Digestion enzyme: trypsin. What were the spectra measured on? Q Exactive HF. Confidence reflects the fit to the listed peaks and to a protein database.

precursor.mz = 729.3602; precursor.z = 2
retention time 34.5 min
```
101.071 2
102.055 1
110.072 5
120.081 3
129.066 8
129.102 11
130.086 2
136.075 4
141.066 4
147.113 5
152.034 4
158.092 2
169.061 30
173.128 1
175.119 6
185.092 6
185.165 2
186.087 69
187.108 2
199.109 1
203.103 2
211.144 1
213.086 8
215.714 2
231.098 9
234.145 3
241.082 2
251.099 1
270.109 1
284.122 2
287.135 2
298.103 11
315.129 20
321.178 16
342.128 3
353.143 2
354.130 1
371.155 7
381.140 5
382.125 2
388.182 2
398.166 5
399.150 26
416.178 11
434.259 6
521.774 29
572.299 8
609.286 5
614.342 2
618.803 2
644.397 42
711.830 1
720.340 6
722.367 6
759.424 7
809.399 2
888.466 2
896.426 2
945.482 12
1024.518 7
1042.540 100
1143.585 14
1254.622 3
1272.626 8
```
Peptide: GQETPGEDPLLSSK
How sure: 99%
Elemental formula: C61H100N16O25; Theoretical neutral mass: 1456.7046 Da; Error: +0.9 ppm; Intensity explained: 86%; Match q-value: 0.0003; Observed mass: 1456.706 Da
Matched peaks:
imm Q	101.07
imm E	102.06
y1-H2O	129.10
y1-NH3	130.09
y1	147.11
a2	158.09
b2-NH3	169.06
internal DP-CO	185.09
b2	186.09
internal TP	199.11
internal ET-CO	203.10
internal PL	211.14
internal DP	213.09
internal ET	231.10
y2	234.15
internal PGE	284.12
a3	287.14
b3-NH3	298.10
b3	315.13
y3	321.18
internal EDP	342.13
a4	388.18
b4-H2O	398.17
b4-NH3	399.15
b4	416.18
y4	434.26
y10²⁺	521.77
y11²⁺	572.30
internal PGEDPL	609.29
y6	644.40
y7	759.42
y8	888.47
y9	945.48
y10-H2O	1024.52
y10	1042.54
y11	1143.59
y12-H2O	1254.62
y12	1272.63